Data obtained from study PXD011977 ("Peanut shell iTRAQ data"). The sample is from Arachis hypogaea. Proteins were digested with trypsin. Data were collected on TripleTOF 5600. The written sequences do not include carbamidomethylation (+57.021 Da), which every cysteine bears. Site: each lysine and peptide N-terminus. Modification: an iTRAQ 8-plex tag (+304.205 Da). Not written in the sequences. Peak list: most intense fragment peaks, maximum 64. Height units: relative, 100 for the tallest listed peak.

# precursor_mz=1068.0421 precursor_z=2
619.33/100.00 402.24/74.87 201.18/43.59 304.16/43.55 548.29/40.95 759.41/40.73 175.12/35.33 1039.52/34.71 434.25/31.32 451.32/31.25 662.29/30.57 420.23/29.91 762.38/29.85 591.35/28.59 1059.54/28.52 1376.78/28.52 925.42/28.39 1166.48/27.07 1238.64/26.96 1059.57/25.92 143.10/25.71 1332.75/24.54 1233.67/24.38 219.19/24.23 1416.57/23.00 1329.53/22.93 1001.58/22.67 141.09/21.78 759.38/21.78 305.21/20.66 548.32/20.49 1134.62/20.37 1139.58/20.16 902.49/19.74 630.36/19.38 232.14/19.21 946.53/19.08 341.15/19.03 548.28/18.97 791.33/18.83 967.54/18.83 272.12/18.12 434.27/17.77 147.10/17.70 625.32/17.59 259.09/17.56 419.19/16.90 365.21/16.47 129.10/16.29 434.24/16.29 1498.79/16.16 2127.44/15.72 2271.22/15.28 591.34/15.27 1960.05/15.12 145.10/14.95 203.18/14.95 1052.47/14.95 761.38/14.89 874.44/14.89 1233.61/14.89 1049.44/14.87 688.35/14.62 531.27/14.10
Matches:
1. ENAPSVVFIDELDAVGR: secure, 99%
PTMs: only the fixed ones
Elemental formula: C87[13C]7H151N24[15N]O31
Monoisotopic mass: 2134.1213 Da
Matched intensity: 33%
Order not shown by the fragments: P4-V6, V7-I9, L12-D13, A14-V15
Annotated peaks:
mz,ion
175.12,y1
232.14,y2
402.24,y4
630.36,y6
759.41,y7
874.44,y8
1233.67,y11
434.25,b1
548.29,b2
619.33,b3
902.49,b6
1498.79,y14-H2O
531.27,b2-NH3
591.34,a3
1059.54,precursor-NH3²⁺
305.21,tag ion